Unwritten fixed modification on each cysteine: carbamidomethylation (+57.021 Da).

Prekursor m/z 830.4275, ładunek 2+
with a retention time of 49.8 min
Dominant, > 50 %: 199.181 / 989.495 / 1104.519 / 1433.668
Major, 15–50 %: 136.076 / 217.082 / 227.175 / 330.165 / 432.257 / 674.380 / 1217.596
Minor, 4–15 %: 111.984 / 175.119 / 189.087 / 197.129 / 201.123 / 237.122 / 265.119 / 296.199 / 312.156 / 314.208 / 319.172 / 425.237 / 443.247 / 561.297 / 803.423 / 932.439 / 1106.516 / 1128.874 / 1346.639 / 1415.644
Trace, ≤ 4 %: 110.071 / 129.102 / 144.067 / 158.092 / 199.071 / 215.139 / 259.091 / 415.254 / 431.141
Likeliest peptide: IISEIDGEEIELSGR - very strong
Modified residues: none
Elemental formula: C70H118N18O28
Calculated monoisotopic mass: 1658.8363 Da
Error: +2.5 ppm
Precursor neutral mass: 1658.840 Da
Residues the ladder does not order: G7-E8, S13-G14
Marked peaks: y10 = 1104.519; a2 = 199.181; y13 = 1433.668; y9 = 989.495; b2 = 227.175; y11 = 1217.596; SE internal = 217.082; y6 = 674.380; y4 = 432.257; ISE internal = 330.165; IS internal = 201.123; y3 = 319.172; y1 = 175.119; y12 = 1346.639; y7 = 803.423; y5 = 561.297; b3 = 314.208; b3-H2O = 296.199; SE-CO internal = 189.087; ISE-H2O internal = 312.156; b4-H2O = 425.237; y13-H2O = 1415.644; b4 = 443.247; EE internal = 259.091; a4 = 415.254; DGEE internal = 431.141; y1-NH3 = 158.092; SE-H2O internal = 199.071

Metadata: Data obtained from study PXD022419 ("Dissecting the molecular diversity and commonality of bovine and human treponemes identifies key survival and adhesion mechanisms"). Conditions of this sample: organism: Treponema pedis; material: cell pellet. Cleaved with trypsin. Instrument: Q Exactive.